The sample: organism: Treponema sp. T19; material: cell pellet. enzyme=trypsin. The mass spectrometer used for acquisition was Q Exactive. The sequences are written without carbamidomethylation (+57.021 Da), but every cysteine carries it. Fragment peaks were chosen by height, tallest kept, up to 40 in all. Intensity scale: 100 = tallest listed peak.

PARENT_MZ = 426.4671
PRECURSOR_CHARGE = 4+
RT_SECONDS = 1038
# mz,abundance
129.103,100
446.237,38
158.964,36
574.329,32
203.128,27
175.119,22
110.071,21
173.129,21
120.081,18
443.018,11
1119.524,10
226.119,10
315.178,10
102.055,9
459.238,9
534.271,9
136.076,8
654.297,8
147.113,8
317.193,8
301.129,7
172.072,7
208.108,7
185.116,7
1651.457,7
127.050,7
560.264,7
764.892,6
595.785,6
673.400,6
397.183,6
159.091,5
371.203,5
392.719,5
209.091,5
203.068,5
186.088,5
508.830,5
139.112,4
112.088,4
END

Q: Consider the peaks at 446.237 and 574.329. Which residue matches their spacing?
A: Gap of 128.092 observed, consistent with residue mass 128.095 for lysine (K).

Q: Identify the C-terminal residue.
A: R, that is, arginine.

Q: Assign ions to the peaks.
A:
y1 +R 175.119
y3 +AA 317.193
y4 +E 446.237
y5 +K 574.329
y6 +V 673.400
y8^2 +DE 459.238
y10 +SD 1119.524
y10^2 560.264
y11^2 +A 595.785
y7-18^2 392.719
a2 129.103
GN internal 172.072
NA internal 186.088
SD internal 203.068
imm. E 102.055
imm. R-17 112.088

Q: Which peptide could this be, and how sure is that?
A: VGNKNASDDEVKEAAR
P(correct): 99%
Also possible: none

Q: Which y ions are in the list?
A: y1, y3, y4, y5, y6, y8, y10 and y11.

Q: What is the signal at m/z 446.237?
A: m/z 446.237: y4, the last 4 residues (EAAR), charge 1+.